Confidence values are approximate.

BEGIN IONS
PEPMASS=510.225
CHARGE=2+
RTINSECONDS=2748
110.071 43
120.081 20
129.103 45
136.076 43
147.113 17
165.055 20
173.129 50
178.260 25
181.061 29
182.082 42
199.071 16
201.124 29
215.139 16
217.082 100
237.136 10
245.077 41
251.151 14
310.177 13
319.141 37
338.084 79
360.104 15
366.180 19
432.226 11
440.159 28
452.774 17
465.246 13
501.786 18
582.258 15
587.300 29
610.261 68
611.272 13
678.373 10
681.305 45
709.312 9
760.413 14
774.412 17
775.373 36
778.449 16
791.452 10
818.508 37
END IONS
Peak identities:
182.08,y1 +Y
319.14,y2 +H
432.23,y3 +L
775.37,y7
245.08,b2 +DE
217.08,a2
110.07,immonium H
136.08,immonium Y
Candidates, best first:
1. DEGNTALHY (prob. 0.99)
Explained intensity: 31%; Cleavages seen: 4 of 8; Protein: E3 ubiquitin-protein ligase MIB2 (MIB2, Q96AX9); Location: 496-504; Observed mass: 1018.435 Da; Stretches of unproven order: D1-E2, G3-A6

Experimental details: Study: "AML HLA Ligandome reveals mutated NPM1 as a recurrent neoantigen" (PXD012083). The sample derives from Homo sapiens. The sample: clinical group: acute myeloid leukemia; extract: HLA-bound peptides (immunoprecipitation). Note that the peptides were measured with no protease digestion. The technique used to fragment the peptides was HCD.